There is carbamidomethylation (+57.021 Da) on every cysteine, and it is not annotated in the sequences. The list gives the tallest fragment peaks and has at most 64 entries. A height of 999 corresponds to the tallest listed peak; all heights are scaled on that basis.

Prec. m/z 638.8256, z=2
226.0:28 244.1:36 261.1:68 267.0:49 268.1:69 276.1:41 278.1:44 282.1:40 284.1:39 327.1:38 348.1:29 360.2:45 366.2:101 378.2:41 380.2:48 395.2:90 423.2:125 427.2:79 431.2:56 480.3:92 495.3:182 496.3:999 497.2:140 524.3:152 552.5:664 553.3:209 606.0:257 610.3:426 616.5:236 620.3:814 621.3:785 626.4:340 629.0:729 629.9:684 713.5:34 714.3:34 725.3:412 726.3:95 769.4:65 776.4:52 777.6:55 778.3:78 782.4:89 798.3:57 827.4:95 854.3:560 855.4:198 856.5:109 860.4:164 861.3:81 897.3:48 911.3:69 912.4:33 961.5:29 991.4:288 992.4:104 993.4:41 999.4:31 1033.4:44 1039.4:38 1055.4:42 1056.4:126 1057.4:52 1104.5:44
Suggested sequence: TAIHEVMEQGR[Label:13C(6)] - very strong, 99%
Modifications: a heavy SILAC label on R11
Monoisotopic mass: 1275.6337 Da
Mass error: +2.3 ppm
Intensity explained: 43%
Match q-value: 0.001
From protein: DNA replication licensing factor MCM3 (MCM3, P25205)
Protein positions: 420-430
Taxon: Homo sapiens
Order not fixed by the main ion series: T1-A2, G10-R11
Assignments: 366.2: y3 +QGR[Label:13C(6)], 495.3: y4 +E, 626.4: y5 +M, 725.3: y6 +V, 854.3: y7 +E, 991.4: y8 +H, 496.3: y8(2+), 1104.5: y9 +I, 423.2: b4, 782.4: b7 +EVM, 911.3: b8 +E, 1039.4: b9 +Q, 348.1: y3-H2O, 268.1: b3-H2O, 395.2: a4, 524.3: a5, 552.5: y9(2+) or b5, 726.3: y6 M+1, 855.4: y7 M+1, 912.4: b8 M+1, 992.4: y8 M+1

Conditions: Source species: Homo sapiens. SILAC-labelled 293T cells transfected with tagged constructs; streptavidin affinity purification; pooled samples on SDS-PAGE, in-gel trypsin digestion; nanoLC C18 reversed phase, Orbitrap Velos Pro, data-dependent Top20 CID. Sample conditions: strain: 293T; material: cell lysate; extract: streptavidin affinity purification. For digestion, trypsin was used. The spectra were recorded on LTQ Orbitrap Velos. Expect fragment mass errors of up to 0.5 m/z.